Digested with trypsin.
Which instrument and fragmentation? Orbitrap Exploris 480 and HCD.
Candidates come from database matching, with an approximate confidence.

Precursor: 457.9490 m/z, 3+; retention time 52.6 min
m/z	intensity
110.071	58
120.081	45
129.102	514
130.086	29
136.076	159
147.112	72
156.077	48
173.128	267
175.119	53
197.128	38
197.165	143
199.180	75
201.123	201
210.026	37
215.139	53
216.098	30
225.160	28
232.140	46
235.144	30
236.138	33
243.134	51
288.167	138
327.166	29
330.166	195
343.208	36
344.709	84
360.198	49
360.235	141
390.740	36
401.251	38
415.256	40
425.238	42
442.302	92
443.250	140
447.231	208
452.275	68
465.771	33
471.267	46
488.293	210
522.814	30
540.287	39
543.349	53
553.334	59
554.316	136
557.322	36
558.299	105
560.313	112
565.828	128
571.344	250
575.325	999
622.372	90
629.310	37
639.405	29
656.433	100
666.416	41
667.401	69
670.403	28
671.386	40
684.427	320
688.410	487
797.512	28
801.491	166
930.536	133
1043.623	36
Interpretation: KISLEILSQGRK, probability 75%; alternatively KISLELLSQGRK, probability 20%
Precursor neutral mass: 1370.825 Da
Peak identities (first sequence): 147.112 [y1+], 360.235 [y3+], 488.293 [y4+], 575.325 [y5+], 288.167 [y5++], 688.410 [y6+], 344.709 [y6++], 801.491 [y7+], 401.251 [y7++], 930.536 [y8+], 465.771 [y8++], 1043.623 [y9+], 565.828 [y10++], 622.372 [y11++], 442.302 [b4+], 571.344 [b5+], 684.427 [b6+], 797.512 [b7+], 129.102 [y1-H2O+], 130.086 [y1-NH3+], 343.208 [y3-NH3+], 471.267 [y4-NH3+], 236.138 [y4-NH3++], 558.299 [y5-NH3+], 670.403 [y6-H2O+], 671.386 [y6-NH3+], 225.160 [b2-NH3+], 553.334 [b5-H2O+], 554.316 [b5-NH3+], 666.416 [b6-H2O+], 667.401 [b6-NH3+], 543.349 [a5+], 656.433 [a6+], 452.275 [p-NH3+++], 173.128 [int IS-CO], 201.123 [int IS], 215.139 [int LE-CO], 216.098 [int SQ], 243.134 [int LE], 330.166 [int SLE], 443.250 [int ISLE]